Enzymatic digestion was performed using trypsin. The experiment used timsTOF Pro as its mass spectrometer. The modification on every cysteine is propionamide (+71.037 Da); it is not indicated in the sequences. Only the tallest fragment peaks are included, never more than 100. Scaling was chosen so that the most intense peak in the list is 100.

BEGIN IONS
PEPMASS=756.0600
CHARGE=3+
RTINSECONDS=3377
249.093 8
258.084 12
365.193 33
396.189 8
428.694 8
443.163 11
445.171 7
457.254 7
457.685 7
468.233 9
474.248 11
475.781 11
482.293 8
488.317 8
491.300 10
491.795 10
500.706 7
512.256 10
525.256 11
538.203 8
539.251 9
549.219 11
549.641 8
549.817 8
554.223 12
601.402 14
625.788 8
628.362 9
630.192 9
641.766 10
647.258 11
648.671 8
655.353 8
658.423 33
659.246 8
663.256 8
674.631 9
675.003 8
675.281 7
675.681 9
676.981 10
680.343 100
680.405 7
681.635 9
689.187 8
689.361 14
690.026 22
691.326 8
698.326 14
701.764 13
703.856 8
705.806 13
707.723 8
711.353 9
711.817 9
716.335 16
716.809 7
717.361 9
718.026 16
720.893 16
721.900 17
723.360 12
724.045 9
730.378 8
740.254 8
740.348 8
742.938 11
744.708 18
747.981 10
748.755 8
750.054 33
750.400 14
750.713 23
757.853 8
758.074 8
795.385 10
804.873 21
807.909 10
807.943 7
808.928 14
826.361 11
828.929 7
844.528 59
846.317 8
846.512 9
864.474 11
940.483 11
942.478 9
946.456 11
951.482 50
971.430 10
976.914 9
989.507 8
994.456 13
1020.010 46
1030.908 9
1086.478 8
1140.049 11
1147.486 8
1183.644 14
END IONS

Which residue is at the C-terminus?
Arginine [R].

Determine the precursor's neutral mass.
M = (m/z − 1.00728) × 3 = 2265.158 Da.

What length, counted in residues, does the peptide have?
The peptide is 20 residues long.

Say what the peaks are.
* 488.317 = y4
* 601.402 = y5
* 658.423 = y6
* 844.528 = y8
* 491.300 = y9²⁺
* 1183.644 = y11
* 720.893 = y14²⁺
* 807.909 = y15²⁺
* 864.474 = y16²⁺
* 951.482 = y17²⁺
* 1020.010 = y18²⁺
* 680.343 = y18³⁺
* 365.193 = b3
* 826.361 = b6
* 711.817 = b12²⁺
* 804.873 = b14²⁺
* 946.456 = b17²⁺
* 482.293 = y9-H2O²⁺
* 942.478 = y17-H2O²⁺
* 994.456 = b8-H2O
* 750.054 = parent-H2O³⁺
* 549.219 = internal CICS

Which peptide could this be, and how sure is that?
{"VQHCICSVASDHSVGLLSLR": "firm"}